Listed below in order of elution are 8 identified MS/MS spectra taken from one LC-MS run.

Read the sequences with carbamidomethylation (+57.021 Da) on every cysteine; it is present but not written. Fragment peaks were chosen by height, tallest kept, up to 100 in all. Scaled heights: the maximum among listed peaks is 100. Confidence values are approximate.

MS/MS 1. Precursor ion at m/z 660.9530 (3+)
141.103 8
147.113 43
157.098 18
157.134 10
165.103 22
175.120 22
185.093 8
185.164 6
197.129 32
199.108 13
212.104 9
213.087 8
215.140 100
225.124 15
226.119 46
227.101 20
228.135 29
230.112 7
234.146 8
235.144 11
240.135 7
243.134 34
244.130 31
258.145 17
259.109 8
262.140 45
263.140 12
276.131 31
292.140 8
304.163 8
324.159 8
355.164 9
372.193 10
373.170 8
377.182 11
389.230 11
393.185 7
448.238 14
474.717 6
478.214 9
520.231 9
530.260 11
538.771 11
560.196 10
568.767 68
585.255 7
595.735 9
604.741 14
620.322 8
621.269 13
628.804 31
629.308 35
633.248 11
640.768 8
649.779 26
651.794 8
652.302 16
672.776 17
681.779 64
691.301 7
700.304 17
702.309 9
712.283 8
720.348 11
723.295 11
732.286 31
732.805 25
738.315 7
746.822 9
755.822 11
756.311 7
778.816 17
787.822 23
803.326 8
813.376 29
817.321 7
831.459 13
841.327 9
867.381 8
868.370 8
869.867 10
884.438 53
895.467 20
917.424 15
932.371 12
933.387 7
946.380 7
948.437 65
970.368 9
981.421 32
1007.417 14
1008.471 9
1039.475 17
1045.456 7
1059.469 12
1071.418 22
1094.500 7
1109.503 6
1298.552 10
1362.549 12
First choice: ELFQTPGHTEESM(ox)TDDK
Reliability: 99%
Assignments: y1+ (147.113), a2+ (215.140), b2-H2O+ (225.124), b2+ (243.134), y2-H2O+ (244.130), y2+ (262.140), internal PGH (292.140), b3-H2O+ (372.193), internal FQT (377.182), y4+ (478.214), y10-H2O++ (595.735), y10++ (604.741), y11++ (633.248), y12-CH4SO++ (649.779), y12-H2O++ (672.776), y12++ (681.779), y6+ (712.283), y13-H2O++ (723.295), y14-NH3++ (787.822), y7+ (841.327), y15++ (869.867), y8+ (970.368), y9-CH4SO+ (1007.417), y9+ (1071.418), y12-CH4SO+ (1298.552), y12+ (1362.549)

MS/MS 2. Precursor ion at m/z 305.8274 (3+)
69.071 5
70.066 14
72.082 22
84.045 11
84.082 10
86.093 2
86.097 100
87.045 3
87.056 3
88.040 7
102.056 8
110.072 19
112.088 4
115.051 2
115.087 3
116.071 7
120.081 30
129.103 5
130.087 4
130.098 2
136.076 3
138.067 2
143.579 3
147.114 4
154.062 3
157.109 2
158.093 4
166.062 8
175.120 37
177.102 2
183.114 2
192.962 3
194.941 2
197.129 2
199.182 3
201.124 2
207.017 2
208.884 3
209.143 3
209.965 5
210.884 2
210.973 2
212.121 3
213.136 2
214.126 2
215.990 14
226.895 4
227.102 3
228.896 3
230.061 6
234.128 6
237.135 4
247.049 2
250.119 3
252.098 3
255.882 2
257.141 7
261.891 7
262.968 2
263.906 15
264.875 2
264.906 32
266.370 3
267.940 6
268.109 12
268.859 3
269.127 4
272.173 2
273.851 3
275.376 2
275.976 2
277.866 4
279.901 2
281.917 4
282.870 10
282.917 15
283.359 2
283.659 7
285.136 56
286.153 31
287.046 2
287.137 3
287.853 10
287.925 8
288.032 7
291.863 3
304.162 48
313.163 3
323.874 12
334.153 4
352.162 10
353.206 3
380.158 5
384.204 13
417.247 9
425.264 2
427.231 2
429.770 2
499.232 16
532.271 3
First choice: FHVDLER
Reliability: 98%
Assignments: Imm-V (72.082), Imm-E-H2O (84.045), Imm-L/I (86.097), Imm-D (88.040), Imm-E (102.056), Imm-H (110.072), Imm-R-NH3 (112.088), Imm-F (120.081), y2-H2O++ (143.579), y1-H2O+ (157.109), y1-NH3+ (158.093), y1+ (175.120), internal HV (237.135), b4++ (250.119), a2+ (257.141), b2+ (285.136), y2-H2O+ (286.153), y2-NH3+ (287.137), y2+ (304.162), internal HVD (352.162), b3+ (384.204), y3+ (417.247), b4+ (499.232), y4+ (532.271)

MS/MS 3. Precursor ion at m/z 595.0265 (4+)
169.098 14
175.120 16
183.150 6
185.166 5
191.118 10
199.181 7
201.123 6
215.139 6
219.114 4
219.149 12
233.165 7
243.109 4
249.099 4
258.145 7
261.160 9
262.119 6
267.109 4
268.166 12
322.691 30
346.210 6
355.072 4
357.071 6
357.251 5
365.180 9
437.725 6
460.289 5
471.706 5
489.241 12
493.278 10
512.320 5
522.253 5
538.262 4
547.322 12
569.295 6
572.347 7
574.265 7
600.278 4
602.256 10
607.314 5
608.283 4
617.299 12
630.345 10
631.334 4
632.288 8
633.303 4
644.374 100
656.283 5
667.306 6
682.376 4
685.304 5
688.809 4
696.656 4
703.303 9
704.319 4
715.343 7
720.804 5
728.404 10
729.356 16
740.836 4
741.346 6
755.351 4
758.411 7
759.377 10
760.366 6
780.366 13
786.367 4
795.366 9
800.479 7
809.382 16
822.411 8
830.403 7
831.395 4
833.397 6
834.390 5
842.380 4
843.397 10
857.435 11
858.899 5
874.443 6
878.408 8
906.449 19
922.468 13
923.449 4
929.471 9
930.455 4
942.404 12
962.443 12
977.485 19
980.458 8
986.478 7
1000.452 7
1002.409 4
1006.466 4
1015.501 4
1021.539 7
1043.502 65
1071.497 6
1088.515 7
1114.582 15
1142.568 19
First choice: AAFNQEHVSCQQAFEHFAQK
Reliability: 90%
Assignments: y2-NH3+ (258.145), y3+ (346.210), y8++ (489.241), y4+ (493.278), y10++ (617.299), y5+ (630.345), y11-NH3++ (688.809), y17+++ (696.656), y12++ (740.836), y6+ (759.377), y14++ (858.899), y7+ (906.449), y8+ (977.485), y9-NH3+ (1088.515)
Apparently also in the isolation window: IRLESEEEGVPSTAIR (3+), giving y1+ (175.120), y4+ (460.289), b4+ (512.320), y5+ (547.322), y6+ (644.374), b7+ (857.435), b8+ (986.478), b9+ (1043.502), b10+ (1142.568)

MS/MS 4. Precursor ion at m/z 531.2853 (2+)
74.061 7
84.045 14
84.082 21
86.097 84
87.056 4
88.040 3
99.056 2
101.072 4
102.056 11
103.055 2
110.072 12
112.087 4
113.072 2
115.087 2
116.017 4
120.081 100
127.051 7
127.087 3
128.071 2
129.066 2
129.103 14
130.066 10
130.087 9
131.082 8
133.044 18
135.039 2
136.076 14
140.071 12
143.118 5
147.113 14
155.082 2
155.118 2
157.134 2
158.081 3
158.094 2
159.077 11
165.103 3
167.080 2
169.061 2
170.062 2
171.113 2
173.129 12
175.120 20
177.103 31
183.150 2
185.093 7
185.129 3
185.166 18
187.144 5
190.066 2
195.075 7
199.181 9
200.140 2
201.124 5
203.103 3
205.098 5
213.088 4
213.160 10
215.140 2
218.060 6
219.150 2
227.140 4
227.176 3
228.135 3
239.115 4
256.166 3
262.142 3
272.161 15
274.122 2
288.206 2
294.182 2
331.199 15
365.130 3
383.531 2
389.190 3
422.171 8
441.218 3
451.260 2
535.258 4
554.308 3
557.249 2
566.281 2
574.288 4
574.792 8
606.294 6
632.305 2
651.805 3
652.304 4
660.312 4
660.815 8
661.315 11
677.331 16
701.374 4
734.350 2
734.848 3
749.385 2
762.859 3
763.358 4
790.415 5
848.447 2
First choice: SALIAALCDK
Reliability: 99%
Assignments: Imm-K-NH3 (84.082), Imm-L/I (86.097), Imm-D (88.040), y1-H2O+ (129.103), y1-NH3+ (130.087), a2+ (131.082), Imm-C(cam) (133.044), y1+ (147.113), b2+ (159.077), internal IAA (256.166), y2+ (262.142), b3+ (272.161), y3+ (422.171), y4+ (535.258), y5+ (606.294), y6+ (677.331), y7+ (790.415)

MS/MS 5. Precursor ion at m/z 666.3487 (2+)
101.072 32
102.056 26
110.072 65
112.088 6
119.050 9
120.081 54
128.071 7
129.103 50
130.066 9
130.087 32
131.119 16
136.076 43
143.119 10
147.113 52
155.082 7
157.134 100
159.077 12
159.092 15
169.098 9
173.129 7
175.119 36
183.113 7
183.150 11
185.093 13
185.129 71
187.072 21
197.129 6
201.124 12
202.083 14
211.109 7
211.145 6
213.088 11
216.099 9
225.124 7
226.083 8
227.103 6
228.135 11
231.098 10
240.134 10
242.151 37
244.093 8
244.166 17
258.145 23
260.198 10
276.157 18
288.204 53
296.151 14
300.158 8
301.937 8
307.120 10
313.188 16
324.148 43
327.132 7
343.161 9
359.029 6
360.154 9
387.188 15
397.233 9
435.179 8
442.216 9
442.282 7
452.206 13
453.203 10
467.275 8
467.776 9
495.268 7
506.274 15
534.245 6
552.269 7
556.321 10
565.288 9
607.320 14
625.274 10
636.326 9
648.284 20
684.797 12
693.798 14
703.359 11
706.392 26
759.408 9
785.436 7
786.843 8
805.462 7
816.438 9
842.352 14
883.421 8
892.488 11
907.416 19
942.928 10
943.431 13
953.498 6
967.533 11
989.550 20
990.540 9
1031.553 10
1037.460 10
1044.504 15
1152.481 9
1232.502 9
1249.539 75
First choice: LNDPSVVTPFSR
Reliability: 90%
Assignments: Imm-R-NH3 (112.088), Imm-F (120.081), y1+ (175.119), b2-NH3+ (211.109), b2+ (228.135), b3+ (343.161), y9++ (495.268), y4+ (506.274), y5+ (607.320), y6+ (706.392), y7+ (805.462), y8+ (892.488), y9+ (989.550)
Apparently also in the isolation window: LALQWHPDNFQNEEEK (3+), giving y1+ (147.113), b2+ (185.129), y2+ (276.157), y4+ (534.245), y5+ (648.284), y8+ (1037.460), y9+ (1152.481), y10+ (1249.539)

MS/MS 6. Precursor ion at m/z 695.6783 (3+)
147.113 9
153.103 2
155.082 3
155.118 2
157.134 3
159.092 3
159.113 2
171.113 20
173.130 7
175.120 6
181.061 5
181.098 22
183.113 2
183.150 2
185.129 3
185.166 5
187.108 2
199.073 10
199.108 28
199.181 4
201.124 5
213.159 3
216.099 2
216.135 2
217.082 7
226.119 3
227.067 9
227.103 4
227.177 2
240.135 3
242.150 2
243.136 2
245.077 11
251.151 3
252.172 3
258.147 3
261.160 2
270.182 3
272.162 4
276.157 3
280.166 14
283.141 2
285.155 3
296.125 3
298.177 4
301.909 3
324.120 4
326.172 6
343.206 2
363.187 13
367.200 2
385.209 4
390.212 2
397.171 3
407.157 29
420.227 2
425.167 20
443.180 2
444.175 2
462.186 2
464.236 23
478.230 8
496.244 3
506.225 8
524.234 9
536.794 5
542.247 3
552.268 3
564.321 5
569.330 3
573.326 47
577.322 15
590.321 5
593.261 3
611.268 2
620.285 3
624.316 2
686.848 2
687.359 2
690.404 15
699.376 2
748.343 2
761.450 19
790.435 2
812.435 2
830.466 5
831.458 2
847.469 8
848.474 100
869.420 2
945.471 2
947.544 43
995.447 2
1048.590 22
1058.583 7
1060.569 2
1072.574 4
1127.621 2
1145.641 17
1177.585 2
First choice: SDTGTPEPLDPQGSLSLSQR
Reliability: 90%
Assignments: y1+ (175.120), y6-H2O++ (343.206), y3+ (390.212), b5-H2O+ (444.175), b5+ (462.186), y10++ (536.794), y13++ (699.376), y8+ (847.469), y10+ (1072.574)
Apparently also in the isolation window: EDPTVSALLTSEK (2+), giving y1+ (147.113), b2+ (245.077), y2+ (276.157), y3+ (363.187), b4+ (443.180), y4+ (464.236), b5+ (542.247), y5+ (577.322), y6+ (690.404), y8+ (848.474), y9+ (947.544), y10+ (1048.590), y11+ (1145.641)

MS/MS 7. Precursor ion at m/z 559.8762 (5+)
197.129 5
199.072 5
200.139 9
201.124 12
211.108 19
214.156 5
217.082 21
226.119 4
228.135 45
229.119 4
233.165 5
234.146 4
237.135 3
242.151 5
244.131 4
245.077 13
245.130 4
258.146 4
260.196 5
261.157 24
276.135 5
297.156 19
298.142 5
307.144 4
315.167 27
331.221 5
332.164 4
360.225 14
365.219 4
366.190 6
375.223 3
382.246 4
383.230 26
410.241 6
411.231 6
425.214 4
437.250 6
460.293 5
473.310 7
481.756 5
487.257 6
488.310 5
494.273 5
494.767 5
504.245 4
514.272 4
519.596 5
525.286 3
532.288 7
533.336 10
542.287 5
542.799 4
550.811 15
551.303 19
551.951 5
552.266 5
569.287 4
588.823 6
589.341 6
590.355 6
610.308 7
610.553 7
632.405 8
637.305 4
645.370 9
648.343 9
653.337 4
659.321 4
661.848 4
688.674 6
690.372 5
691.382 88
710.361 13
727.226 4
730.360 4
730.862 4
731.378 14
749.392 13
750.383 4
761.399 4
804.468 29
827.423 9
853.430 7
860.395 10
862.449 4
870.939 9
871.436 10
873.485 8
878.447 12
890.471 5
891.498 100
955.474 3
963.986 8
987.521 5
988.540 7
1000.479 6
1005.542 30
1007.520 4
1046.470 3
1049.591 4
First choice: DEIFQVHWSPHNETILASSGTDRR
Reliability: 90%
Assignments: a2+ (217.082), b2+ (245.077), y2+ (331.221), y8++ (425.214), y9++ (481.756), y14+++ (519.596), y15+++ (551.951), y11++ (588.823), y12++ (653.337), y18+++ (688.674), y13++ (710.361), y15++ (827.423), y16++ (870.939), y16++ iso1 (871.436), y17-NH3++ (955.474), y17++ (963.986), b17-H2O++ (1000.479)
Apparently also in the isolation window: LNSLMSLVNK (2+), giving b2+ (228.135), y2+ (261.157), b3+ (315.167), y3+ (360.225), y4+ (473.310), y6+ (691.382), y7+ (804.468), y8+ (891.498), y9+ (1005.542)

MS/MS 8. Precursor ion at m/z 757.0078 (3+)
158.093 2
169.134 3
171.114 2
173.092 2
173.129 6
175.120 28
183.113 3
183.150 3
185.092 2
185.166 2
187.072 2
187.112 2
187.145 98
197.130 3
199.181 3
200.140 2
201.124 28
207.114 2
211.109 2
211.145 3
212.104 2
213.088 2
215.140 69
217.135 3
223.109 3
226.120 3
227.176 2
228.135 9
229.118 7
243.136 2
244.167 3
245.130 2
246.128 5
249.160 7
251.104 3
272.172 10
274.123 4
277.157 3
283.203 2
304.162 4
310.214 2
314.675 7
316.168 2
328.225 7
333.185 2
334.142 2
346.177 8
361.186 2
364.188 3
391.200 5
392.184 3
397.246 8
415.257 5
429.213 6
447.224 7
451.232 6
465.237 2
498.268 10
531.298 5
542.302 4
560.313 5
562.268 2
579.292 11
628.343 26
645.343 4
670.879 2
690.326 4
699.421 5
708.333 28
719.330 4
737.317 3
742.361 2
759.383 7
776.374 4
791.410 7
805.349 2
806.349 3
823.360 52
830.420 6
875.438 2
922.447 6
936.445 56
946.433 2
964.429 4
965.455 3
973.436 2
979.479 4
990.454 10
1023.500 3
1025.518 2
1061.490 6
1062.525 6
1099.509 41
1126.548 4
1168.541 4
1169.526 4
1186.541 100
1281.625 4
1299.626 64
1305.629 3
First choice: VQYLEDTDPFACANFPEPR
Reliability: 90%
Assignments: y1-NH3+ (158.093), y1+ (175.120), a2+ (200.140), b2-NH3+ (211.109), b2+ (228.135), y2+ (272.172), b3+ (391.200), y4+ (498.268), y5+ (645.343), y6-NH3+ (742.361), y6+ (759.383), y7+ (830.420), b8-H2O+ (946.433), b8+ (964.429), y8-NH3+ (973.436), y8+ (990.454), b9+ (1061.490), y11+ (1305.629)
Apparently also in the isolation window: TIISYIDEQFER (2+), giving b2+ (215.140), y2+ (304.162), b3+ (328.225), b4+ (415.257), y3+ (451.232), y4+ (579.292), y5+ (708.333), y6+ (823.360), y7+ (936.445), y8+ (1099.509), y9+ (1186.541), y10+ (1299.626)

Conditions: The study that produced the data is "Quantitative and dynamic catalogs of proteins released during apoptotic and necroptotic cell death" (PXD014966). Species of origin: Homo sapiens. Urea denaturation and sonication, DTT reduction, iodoacetamide alkylation, LysC/trypsin overnight digestion, C18 StageTip cleanup; label-free LC-MS/MS on Orbitrap instruments. Protease used: trypsin. The peptide ions were fragmented by HCD.